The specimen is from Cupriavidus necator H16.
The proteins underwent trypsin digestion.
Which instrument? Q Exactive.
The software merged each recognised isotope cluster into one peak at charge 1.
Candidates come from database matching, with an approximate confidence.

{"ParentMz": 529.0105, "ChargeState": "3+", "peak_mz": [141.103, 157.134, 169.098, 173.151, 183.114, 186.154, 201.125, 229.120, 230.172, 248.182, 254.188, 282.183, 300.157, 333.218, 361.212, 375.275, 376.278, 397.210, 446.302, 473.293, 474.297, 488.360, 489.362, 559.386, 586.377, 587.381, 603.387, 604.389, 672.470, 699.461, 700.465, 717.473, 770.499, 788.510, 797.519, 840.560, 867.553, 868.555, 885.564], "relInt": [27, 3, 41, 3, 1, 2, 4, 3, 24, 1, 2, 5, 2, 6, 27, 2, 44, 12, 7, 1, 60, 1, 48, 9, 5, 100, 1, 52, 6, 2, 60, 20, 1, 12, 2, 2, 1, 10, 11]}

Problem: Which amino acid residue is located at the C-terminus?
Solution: Lysine, written K.

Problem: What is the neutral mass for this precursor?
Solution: Neutral mass: 1584.010 Da; formula: (m/z − 1.00728) × 3.

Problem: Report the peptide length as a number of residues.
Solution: 10 amino acid residues.

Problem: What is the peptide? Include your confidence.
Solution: (tmt)-MLLIPAIDLK(tmt)
Estimated confidence: 99%
Competing matches: none close

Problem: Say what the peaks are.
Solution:
| m/z | ion |
|---|---|
| 141.103 | internal PA-CO |
| 169.098 | internal PA |
| 201.125 | internal ID-CO |
| 229.120 | internal ID |
| 230.172 | cleaved tag |
| 282.183 | internal IPA |
| 300.157 | internal AID |
| 333.218 | a1 |
| 361.212 | b1 |
| 376.278 | y1 |
| 397.210 | internal PAID |
| 446.302 | a2 |
| 474.297 | b2 |
| 489.362 | y2 |
| 559.386 | a3 |
| 586.377 | y3-H2O |
| 587.381 | b3 |
| 604.389 | y3 |
| 672.470 | a4 |
| 699.461 | y4-H2O |
| 700.465 | b4 |
| 717.473 | y4 |
| 770.499 | y5-H2O |
| 788.510 | y5 |
| 797.519 | b5 |
| 840.560 | a6 |
| 867.553 | y6-H2O |
| 868.555 | b6 |
| 885.564 | y6 |

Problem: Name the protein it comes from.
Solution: 1-(5-phosphoribosyl)-5-[(5-phosphoribosylamino)methylideneamino] imidazole-4-carboxamide isomerase (hisA, Q0K692), residues 1 to 10.

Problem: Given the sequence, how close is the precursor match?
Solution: The computed m/z is 529.0103; the error is therefore +0.4 ppm.